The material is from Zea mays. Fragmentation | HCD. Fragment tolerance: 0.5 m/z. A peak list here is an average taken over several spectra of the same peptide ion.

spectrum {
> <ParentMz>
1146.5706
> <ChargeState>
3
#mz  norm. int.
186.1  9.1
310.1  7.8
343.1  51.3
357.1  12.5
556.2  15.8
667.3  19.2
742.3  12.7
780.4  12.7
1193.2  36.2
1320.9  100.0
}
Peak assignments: 186.1 is y2-H2O, 343.1 is b3, 556.2 is y5, 667.3 is b7-H2O, 742.3 is y6, 780.4 is b8-H2O, 1193.2 is y23++, 1320.9 is y26++
Assignment: DQVIATGLPASPGAAVGQVVFTAEDAETWHSQGK [possible]